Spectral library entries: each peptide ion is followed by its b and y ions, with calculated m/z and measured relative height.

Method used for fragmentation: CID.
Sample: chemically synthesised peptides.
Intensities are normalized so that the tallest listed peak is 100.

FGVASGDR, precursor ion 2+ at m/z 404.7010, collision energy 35
```
175.119 <2> [y(1)]
205.097 <28> [b(2)]
217.603 <1> [y(4)++]
253.122 <1> [y(5)++]
290.146 <1> [y(2)]
302.656 <11> [y(6)++]
304.166 <38> [b(3)]
331.167 <1> [y(7)++]
347.167 <30> [y(3)]
375.203 <21> [b(4)]
434.199 <55> [y(4)]
462.235 <7> [b(5)]
505.237 <100> [y(5)]
519.256 <1> [b(6)]
604.305 <29> [y(6)]
634.283 <2> [b(7)]
661.326 <14> [y(7)]
```

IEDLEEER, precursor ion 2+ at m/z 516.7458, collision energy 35
```
175.119 <2> [y(1)]
243.134 <30> [b(2)]
304.162 <7> [y(2)]
338.169 <1> [y(5)++]
358.161 <15> [b(3)]
395.682 <1> [y(6)++]
433.204 <12> [y(3)]
460.204 <1> [y(7)++]
471.245 <6> [b(4)]
562.247 <23> [y(4)]
600.288 <4> [b(5)]
675.331 <14> [y(5)]
729.330 <3> [b(6)]
790.358 <100> [y(6)]
858.373 <1> [b(7)]
919.400 <12> [y(7)]
```

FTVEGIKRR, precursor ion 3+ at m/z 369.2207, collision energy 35
```
166.114 <1> [y(2)++]
175.119 <1> [y(1)]
230.161 <1> [y(3)++]
249.123 <13> [b(2)]
286.703 <1> [y(4)++]
315.214 <6> [y(5)++]
331.220 <1> [y(2)]
379.735 <10> [y(6)++]
388.221 <1> [b(7)++]
429.269 <100> [y(7)++]
459.315 <1> [y(3)]
466.272 <1> [b(8)++]
477.234 <1> [b(4)]
479.793 <46> [y(8)++]
534.256 <1> [b(5)]
572.399 <1> [y(4)]
629.421 <1> [y(5)]
647.340 <1> [b(6)]
758.463 <1> [y(6)]
775.435 <1> [b(7)]
```

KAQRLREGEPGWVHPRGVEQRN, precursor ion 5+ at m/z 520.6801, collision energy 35
```
162.105 <1> [b(4)+++]
164.603 <1> [b(3)++]
200.139 <1> [b(2)]
209.114 <1> [y(3)++]
242.653 <1> [b(4)++]
273.635 <1> [y(4)++]
289.162 <1> [y(2)]
299.195 <1> [b(5)++]
319.174 <1> [y(8)+++]
328.198 <1> [b(3)]
351.680 <3> [y(6)++]
364.860 <1> [y(9)+++]
377.246 <1> [b(6)++]
389.219 <2> [b(10)+++]
397.883 <1> [y(10)+++]
408.227 <5> [b(11)+++]
417.220 <9> [y(3)]
429.731 <3> [y(7)++]
459.909 <5> [y(11)+++]
478.916 <100> [y(12)+++]
484.299 <2> [b(4)]
503.276 <13> [b(13)+++]
546.263 <2> [y(4)]
548.962 <15> [b(14)+++]
573.289 <1> [y(15)+++]
581.313 <2> [b(15)+++]
583.325 <3> [b(10)++]
596.321 <25> [y(10)++]
597.383 <34> [b(5)]
611.836 <29> [b(11)++]
616.303 <3> [y(16)+++]
633.347 <3> [b(16)+++]
645.331 <19> [y(5)]
652.354 <2> [b(17)+++]
668.337 <1> [y(17)+++]
685.377 <12> [b(18)+++]
689.360 <8> [y(11)++]
702.353 <3> [y(6)]
704.876 <52> [b(12)++]
706.031 <16> [y(18)+++]
717.871 <6> [y(12)++]
728.391 <1> [b(19)+++]
753.484 <1> [b(6)]
754.410 <44> [b(13)++]
758.065 <1> [y(19)+++]
766.397 <4> [y(13)++]
822.940 <1> [b(14)++]
824.430 <1> [y(21)+++]
858.454 <1> [y(7)]
859.430 <1> [y(15)++]
871.466 <1> [b(15)++]
882.527 <1> [b(7)]
939.548 <1> [b(8)]
949.516 <1> [b(16)++]
955.507 <1> [y(8)]
1002.001 <1> [y(17)++]
1027.561 <1> [b(18)++]
1058.543 <1> [y(18)++]
1068.591 <1> [b(9)]
1092.566 <1> [y(9)]
1165.644 <1> [b(10)]
1377.714 <1> [y(11)]
```

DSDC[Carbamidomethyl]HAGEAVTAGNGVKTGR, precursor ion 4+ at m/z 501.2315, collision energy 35
```
154.433 <1> [y(4)+++]
167.098 <1> [y(3)++]
175.119 <3> [y(1)]
187.455 <1> [y(5)+++]
203.066 <2> [b(2)]
231.145 <1> [y(4)++]
232.140 <1> [y(2)]
244.477 <2> [y(7)+++]
287.163 <2> [y(9)+++]
308.095 <1> [b(5)++]
309.190 <1> [y(6)++]
318.093 <1> [b(3)]
320.846 <6> [y(10)+++]
333.188 <1> [y(3)]
343.614 <1> [b(6)++]
353.868 <6> [y(11)+++]
366.212 <2> [y(7)++]
372.124 <5> [b(7)++]
394.722 <10> [y(8)++]
420.562 <2> [y(13)+++]
430.241 <19> [y(9)++]
436.646 <7> [b(8)++]
461.283 <1> [y(4)]
463.248 <11> [y(15)+++]
472.164 <19> [b(9)++]
480.765 <100> [y(10)++]
508.934 <3> [y(16)+++]
521.698 <24> [b(10)++]
530.299 <15> [y(11)++]
557.246 <2> [b(17)+++]
562.278 <7> [y(17)+++]
565.817 <10> [y(12)++]
572.222 <11> [b(11)++]
590.929 <2> [b(18)+++]
600.620 <33> [y(18)+++]
607.741 <7> [b(12)++]
609.936 <3> [b(19)+++]
615.183 <3> [b(5)]
617.373 <3> [y(6)]
629.631 <4> [y(19)+++]
630.339 <5> [y(13)++]
636.251 <1> [b(13)++]
658.849 <6> [y(14)++]
686.220 <3> [b(6)]
693.273 <2> [b(14)++]
694.368 <4> [y(15)++]
731.416 <1> [y(7)]
743.241 <1> [b(7)]
771.318 <1> [b(16)++]
788.437 <1> [y(8)]
835.365 <1> [b(17)++]
859.474 <1> [y(9)]
872.284 <3> [b(8)]
885.889 <1> [b(18)++]
900.426 <1> [y(18)++]
914.400 <1> [b(19)++]
943.321 <5> [b(9)]
1042.389 <1> [b(10)]
```